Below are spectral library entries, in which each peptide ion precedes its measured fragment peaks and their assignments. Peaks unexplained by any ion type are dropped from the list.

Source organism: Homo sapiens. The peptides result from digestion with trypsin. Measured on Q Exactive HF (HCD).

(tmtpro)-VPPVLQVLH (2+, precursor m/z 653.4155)
101.071/0.16 "imm. Q"
110.072/0.57 "imm. H"
156.077/1.00 "y1"
169.134/0.02 "internal PV-CO"
197.129/0.03 "internal PV"
200.140/0.03 "internal QV-CO"
228.135/0.03 "internal QV"
242.150/0.20 "internal LQ"
251.151/0.08 "y2-H2O"
269.161/0.28 "y2"
294.182/0.10 "internal PPV"
305.215/0.13 "intact tag"
310.212/0.03 "internal PVL"
341.219/0.06 "internal VLQ"
368.230/0.05 "y3"
376.288/0.15 "a1"
404.283/0.81 "b1"
407.266/0.12 "internal PPVL"
438.272/0.02 "internal PVLQ"
501.334/0.03 "b2"
535.325/0.26 "internal PPVLQ"
634.394/0.22 "internal PPVLQV"
669.464/0.02 "a4"
697.458/0.56 "b4"
810.543/0.16 "b5"
902.555/0.12 "y8"
938.605/0.10 "b6"
1037.667/0.04 "b7"
1150.758/0.03 "b8"
Posterior probability: 99%

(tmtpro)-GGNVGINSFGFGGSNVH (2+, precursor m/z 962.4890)
110.072/0.41 "imm. H"
120.081/0.10 "imm. F"
156.077/1.00 "y1"
202.082/0.05 "internal NS"
237.135/0.04 "y2-H2O"
255.145/0.13 "y2"
259.104/0.02 "internal GSN"
305.215/0.05 "intact tag"
362.236/0.05 "b1"
369.188/0.05 "y3"
419.258/0.02 "b2"
456.220/0.03 "y4"
505.308/0.03 "a3"
513.243/0.03 "y5"
533.301/0.15 "b3"
570.264/0.09 "y6"
604.374/0.08 "a4"
632.370/0.19 "b4"
689.391/0.22 "b5"
774.355/0.07 "y8"
774.479/0.06 "a6"
802.476/0.18 "b6"
916.519/0.12 "b7"
921.426/0.02 "y9"
953.982/0.03 "parent-NH3^2"
954.477/0.05 "parent-NH3^2 M+1"
1003.552/0.06 "b8"
1004.554/0.07 "b8 M+1"
1122.500/0.02 "y11"
1122.628/0.02 "a9"
1123.633/0.03 "a9 M+1"
1150.622/0.05 "b9"
1151.625/0.06 "b9 M+1"
1207.639/0.04 "b10"
Posterior probability: 99%

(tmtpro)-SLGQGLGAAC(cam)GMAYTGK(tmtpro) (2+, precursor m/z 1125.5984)
305.215/0.43 "intact tag"
364.252/0.11 "a1"
392.247/0.87 "b1"
451.321/0.50 "y1"
477.336/0.17 "a2"
487.321/0.11 "b2-H2O"
505.331/0.51 "b2"
508.342/1.00 "y2"
562.353/0.38 "b3"
591.378/0.04 "y3-H2O"
609.390/0.96 "y3"
662.417/0.21 "a4"
690.412/0.75 "b4"
747.434/0.64 "b5"
754.439/0.04 "y4-H2O"
772.454/0.65 "y4"
832.523/0.29 "a6"
843.492/0.57 "y5"
860.518/0.64 "b6"
917.540/0.47 "b7"
960.582/0.12 "a8"
974.531/0.12 "y6"
988.577/0.51 "b8"
1031.551/0.37 "y7"
1059.614/0.41 "b9"
1116.593/0.15 "parent-H2O^2"
1191.578/0.39 "y8"
1219.646/0.17 "b10"
1262.622/0.33 "y9"
1276.666/0.14 "b11"
1333.657/0.13 "y10"
1379.712/0.07 "a12"
1390.680/0.39 "y11"
1407.706/0.23 "b12"
1478.742/0.24 "b13"
1503.763/0.05 "y12"
1560.785/0.22 "y13"
1641.809/0.15 "b14"
1742.854/0.07 "b15"
1745.872/0.12 "y15"
1858.935/0.05 "y16"
Posterior probability: 99%

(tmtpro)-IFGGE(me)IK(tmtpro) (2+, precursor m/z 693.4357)
305.214/0.60 "intact tag"
390.303/0.64 "a1"
405.177/0.08 "internal FGGE(me)"
418.299/1.00 "b1"
451.320/0.77 "y1"
537.372/0.07 "a2"
564.404/0.27 "y2"
565.367/0.24 "b2"
622.390/0.09 "b3"
679.410/0.19 "b4"
707.464/0.09 "y3"
764.485/0.13 "y4"
794.473/0.14 "a5"
821.507/0.32 "y5"
822.465/0.41 "b5"
907.556/0.06 "a6"
935.554/0.27 "b6"
968.575/0.56 "y6"
Posterior probability: 90%